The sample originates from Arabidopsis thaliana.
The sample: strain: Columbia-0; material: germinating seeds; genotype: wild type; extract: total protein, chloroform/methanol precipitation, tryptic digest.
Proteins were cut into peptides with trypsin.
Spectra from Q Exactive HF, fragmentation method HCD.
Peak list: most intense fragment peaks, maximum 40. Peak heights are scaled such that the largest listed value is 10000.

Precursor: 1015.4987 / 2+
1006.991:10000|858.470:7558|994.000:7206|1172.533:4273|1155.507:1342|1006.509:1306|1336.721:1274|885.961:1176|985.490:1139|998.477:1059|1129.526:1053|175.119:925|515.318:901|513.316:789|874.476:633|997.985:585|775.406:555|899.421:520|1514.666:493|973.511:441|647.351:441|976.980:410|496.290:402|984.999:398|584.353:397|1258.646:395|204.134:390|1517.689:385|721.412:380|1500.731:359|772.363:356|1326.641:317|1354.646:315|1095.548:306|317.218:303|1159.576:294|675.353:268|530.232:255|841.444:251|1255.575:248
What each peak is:
175.119 y1
513.316 y4
584.353 y5
721.412 y6
858.470 y7
1159.576 y9
1258.646 y10
885.961 y15²⁺
530.232 b5
772.363 b7
1172.533 b10
1517.689 b13
496.290 y4-NH3
841.444 y7-NH3
1155.507 b10-NH3
1006.991 precursor-NH3²⁺
Best hit: [Carbamyl]-SEGGRIEVWDHHAPQLR
Chance of being right: 85%
Modifications: carbamylation on the N-terminus | Theoretical neutral mass: 2028.9878 Da | Mass error: -2.4 ppm | Intensity explained: 58% | Bonds covered: 9 of 16 | Source protein: 12S seed storage protein CRB (CRB, P15456) | Protein positions: 46-62 | Measured neutral mass: 2028.983 Da